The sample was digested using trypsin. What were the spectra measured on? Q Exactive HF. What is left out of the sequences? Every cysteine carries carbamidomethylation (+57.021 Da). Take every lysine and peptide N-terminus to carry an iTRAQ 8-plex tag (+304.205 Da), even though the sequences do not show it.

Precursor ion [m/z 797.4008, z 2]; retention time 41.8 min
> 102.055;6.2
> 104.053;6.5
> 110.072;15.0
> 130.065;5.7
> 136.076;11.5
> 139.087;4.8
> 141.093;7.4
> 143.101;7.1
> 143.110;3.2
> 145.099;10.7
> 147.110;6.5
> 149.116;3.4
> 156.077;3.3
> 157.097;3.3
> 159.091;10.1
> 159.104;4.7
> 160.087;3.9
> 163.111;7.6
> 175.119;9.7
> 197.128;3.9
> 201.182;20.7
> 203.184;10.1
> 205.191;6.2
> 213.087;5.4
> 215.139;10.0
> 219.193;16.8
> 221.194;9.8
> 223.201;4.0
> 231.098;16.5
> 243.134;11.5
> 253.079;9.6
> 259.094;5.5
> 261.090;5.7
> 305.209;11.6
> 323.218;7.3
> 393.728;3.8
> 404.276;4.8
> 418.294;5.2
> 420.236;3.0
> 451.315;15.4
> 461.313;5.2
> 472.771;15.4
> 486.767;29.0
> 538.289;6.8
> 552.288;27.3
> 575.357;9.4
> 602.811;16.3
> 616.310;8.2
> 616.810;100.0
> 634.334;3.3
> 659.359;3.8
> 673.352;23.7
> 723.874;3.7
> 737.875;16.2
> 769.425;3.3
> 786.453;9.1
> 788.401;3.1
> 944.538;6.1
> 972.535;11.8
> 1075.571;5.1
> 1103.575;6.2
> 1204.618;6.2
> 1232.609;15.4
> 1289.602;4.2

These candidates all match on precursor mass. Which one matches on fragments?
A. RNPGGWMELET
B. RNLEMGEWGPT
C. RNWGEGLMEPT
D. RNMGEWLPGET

The answer is A. Matched b and y ions by option: 12 for A, 3 for B, 3 for C and 4 for D.

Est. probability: 0.99
Annotation: y1-H2O 102.06, immonium M 104.05, immonium W 159.09, int EL-CO 215.14, y2-H2O 231.10, int EL 243.13, int ME 261.09, b5++ 393.73, b1 461.31, b6++ 486.77, b7++ 552.29, b2 575.36, b8++ 616.81, b9++ 673.35, b10++ 737.88, b5-NH3 769.43, b5 786.45, parent-H2O++ 788.40, a6 944.54, b6 972.54, a7 1075.57, b7 1103.58, a8 1204.62, b8 1232.61